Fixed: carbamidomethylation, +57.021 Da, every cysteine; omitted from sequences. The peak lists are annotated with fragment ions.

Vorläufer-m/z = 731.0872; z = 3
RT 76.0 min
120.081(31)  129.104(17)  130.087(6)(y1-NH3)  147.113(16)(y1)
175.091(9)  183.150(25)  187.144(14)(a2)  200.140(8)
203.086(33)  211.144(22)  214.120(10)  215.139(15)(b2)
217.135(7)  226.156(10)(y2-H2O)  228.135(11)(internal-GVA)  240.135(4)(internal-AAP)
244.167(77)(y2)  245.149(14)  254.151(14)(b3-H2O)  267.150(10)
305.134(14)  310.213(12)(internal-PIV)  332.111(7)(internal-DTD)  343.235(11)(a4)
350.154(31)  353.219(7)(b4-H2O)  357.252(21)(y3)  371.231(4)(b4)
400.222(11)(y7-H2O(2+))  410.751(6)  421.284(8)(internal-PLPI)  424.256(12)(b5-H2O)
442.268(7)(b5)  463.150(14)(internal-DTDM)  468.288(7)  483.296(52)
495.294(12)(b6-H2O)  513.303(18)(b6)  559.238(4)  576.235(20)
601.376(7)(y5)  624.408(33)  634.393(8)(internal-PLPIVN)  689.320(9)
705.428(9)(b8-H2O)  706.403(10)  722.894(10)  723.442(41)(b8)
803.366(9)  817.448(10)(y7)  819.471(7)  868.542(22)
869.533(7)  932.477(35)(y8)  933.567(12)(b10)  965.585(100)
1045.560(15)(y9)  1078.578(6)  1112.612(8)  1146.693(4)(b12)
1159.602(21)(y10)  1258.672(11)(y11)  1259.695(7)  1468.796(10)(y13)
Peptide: LTGVAAPLPIVNIDTDMIIPK (confident, 99%)
Modifications: none
Molecular formula: C100H171N23O29S
Cleavages seen: 14 of 20
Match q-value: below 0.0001
Protein: 3-isopropylmalate dehydratase small subunit (leuD, Q579A4)
Position in protein: 7-27
Taxon: Brucella abortus
Measured neutral mass: 2190.240 Da
Stretches of unproven order: L1-T2, G3-V4, P7-L8, P9-I10, T15-D16, M17-I18

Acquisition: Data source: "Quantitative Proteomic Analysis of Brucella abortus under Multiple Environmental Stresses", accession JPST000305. Material from Brucella abortus was analysed. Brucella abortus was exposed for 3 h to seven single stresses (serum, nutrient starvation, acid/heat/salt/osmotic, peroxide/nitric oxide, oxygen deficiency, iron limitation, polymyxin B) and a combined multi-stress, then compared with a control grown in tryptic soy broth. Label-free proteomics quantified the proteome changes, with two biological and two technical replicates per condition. Peptides were produced with trypsin as the protease. Spectra from Q Exactive.